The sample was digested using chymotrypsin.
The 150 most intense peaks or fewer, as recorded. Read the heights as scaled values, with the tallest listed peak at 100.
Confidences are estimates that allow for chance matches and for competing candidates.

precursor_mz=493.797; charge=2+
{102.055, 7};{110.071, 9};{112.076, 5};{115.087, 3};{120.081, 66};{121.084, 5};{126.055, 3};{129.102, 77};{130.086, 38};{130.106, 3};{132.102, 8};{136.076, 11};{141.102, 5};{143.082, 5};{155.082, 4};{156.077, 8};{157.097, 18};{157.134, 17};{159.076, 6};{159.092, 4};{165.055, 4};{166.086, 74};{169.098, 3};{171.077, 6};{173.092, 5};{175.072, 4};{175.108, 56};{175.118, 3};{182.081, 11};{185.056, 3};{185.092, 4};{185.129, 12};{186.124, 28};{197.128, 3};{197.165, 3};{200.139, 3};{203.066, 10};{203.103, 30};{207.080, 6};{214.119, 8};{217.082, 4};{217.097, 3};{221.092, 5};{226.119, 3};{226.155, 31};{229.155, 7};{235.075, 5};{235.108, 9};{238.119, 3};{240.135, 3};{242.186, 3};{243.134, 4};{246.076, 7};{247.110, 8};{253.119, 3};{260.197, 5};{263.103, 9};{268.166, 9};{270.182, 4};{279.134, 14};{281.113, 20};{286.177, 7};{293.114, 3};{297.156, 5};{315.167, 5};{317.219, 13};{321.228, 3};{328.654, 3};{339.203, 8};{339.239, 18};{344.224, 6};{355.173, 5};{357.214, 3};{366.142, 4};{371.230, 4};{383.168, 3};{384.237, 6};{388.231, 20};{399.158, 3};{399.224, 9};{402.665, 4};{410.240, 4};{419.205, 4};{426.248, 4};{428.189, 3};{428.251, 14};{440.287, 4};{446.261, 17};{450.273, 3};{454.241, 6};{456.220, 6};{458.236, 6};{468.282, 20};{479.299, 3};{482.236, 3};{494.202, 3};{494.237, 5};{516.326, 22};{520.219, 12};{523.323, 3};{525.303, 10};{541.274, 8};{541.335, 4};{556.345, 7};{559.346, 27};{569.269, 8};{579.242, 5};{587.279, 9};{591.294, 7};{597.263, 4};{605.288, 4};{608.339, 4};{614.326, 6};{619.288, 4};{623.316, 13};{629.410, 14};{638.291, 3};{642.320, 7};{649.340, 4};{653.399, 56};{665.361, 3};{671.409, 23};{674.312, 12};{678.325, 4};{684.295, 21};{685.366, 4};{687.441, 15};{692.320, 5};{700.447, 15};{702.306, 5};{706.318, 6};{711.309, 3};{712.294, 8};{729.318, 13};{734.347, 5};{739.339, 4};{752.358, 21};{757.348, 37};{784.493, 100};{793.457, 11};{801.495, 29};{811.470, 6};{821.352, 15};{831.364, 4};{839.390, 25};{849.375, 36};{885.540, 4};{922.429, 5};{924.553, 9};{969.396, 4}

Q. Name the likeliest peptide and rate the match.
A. TTPKIEGKL (99%)

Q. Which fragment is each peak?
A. 102.055 = immonium E | 132.102 = y1 | 175.108 = a2 | 185.092 = b2-H2O | 203.103 = b2 | 242.186 = y2-H2O | 260.197 = y2 | 297.156 = int EGK-H2O | 315.167 = int EGK | 317.219 = y3 | 339.239 = int PKI | 344.224 = y6(2+) | 371.230 = int KIE | 384.237 = y7-NH3(2+) | 410.240 = b4-H2O | 428.251 = b4 | 440.287 = int TPKI | 446.261 = y4 | 468.282 = int PKIE | 523.323 = b5-H2O | 525.303 = int PKIEG | 541.335 = b5 | 559.346 = y5 | 653.399 = int PKIEGK | 687.441 = y6 | 784.493 = y7 | 885.540 = y8

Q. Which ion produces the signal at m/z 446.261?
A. m/z 446.261 is labelled y4, which refers to the last 4 residues (EGKL), charge 1+.

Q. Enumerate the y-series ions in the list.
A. y1, y2, y3, y4, y5, y6, y7 and y8.

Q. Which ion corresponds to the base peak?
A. The ion y7 accounts for m/z 784.493: the last 7 residues (PKIEGKL), charge 1+.

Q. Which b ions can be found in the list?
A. b2, b4 and b5.